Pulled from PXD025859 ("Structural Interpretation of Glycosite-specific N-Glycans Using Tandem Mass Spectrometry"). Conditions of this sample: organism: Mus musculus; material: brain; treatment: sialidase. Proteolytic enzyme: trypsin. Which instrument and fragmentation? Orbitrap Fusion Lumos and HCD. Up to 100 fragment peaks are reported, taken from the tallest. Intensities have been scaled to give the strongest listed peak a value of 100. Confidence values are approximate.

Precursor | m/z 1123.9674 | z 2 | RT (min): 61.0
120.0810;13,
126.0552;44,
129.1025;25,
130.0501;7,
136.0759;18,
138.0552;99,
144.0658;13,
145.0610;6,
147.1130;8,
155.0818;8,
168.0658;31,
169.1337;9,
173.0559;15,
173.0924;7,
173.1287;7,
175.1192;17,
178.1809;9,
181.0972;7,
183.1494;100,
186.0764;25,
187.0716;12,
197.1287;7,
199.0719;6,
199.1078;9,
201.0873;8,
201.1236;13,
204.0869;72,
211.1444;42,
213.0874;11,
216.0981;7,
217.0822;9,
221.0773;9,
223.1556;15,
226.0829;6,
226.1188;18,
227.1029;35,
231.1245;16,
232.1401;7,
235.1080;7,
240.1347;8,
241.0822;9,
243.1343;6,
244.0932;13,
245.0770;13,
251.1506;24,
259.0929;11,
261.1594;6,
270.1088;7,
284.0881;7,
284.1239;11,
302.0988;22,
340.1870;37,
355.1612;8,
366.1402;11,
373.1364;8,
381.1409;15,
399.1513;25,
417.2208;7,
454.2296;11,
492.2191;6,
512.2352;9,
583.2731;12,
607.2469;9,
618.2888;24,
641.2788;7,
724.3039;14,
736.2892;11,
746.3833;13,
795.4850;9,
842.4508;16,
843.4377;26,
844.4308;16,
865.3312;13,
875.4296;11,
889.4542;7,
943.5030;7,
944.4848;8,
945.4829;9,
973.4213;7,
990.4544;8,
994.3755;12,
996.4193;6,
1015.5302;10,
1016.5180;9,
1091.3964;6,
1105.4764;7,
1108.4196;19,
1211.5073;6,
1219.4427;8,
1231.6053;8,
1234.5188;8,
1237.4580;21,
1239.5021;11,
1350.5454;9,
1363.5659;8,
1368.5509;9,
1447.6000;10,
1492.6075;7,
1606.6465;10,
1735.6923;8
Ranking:
1. DGEPIENEEEDDEKHIFSD (0.99)
Calculated monoisotopic mass: 2245.9135 Da
Precursor error: +3.0 ppm
Cleavages seen: 14 of 18
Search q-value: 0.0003
Protein's organism: Mus musculus
Measured neutral mass: 2245.920 Da
Peptide ends: one end was not made by the enzyme
Order not shown by the fragments: D1-G2, H15-F17, S18-D19
Ions assigned:
- 221.0773: y2
- 618.2888: y5
- 746.3833: y6
- 875.4296: y7
- 990.4544: y8
- 1105.4764: y9
- 1234.5188: y10
- 1363.5659: y11
- 1492.6075: y12
- 1606.6465: y13
- 1735.6923: y14
- 973.4213: y16^2+
- 173.0559: b2
- 302.0988: b3
- 399.1513: b4
- 512.2352: b5
- 641.2788: b6
- 284.0881: b3-H2O
- 381.1409: b4-H2O
- 145.0610: a2
- 120.0810: immonium F